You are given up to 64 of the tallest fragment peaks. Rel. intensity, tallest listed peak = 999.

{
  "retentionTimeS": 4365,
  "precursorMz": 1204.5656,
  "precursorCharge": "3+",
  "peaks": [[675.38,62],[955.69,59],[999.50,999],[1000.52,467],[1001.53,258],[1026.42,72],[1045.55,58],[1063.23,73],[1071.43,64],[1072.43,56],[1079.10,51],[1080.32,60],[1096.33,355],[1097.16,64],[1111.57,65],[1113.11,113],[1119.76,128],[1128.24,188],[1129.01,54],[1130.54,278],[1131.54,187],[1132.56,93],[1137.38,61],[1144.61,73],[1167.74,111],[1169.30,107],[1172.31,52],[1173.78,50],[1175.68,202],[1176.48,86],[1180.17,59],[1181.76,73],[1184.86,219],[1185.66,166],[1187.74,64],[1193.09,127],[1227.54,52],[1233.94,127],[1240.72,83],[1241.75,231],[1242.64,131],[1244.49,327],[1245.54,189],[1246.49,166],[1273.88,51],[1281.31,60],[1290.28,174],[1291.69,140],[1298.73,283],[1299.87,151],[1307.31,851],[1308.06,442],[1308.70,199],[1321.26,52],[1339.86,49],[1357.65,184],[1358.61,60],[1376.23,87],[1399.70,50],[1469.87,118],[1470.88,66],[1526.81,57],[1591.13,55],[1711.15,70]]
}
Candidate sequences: unassigned

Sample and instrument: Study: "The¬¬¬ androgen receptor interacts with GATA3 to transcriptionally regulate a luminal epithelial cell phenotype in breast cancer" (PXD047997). Sample: Homo sapiens. Sample conditions: material: breast cancer cell line chromatin; extract: chromatin immunoprecipitation (RIME). Digest: trypsin. Spectra from LTQ Orbitrap Velos, fragmentation method CID. Fragments were measured at unit resolution, so match them within 0.5 m/z.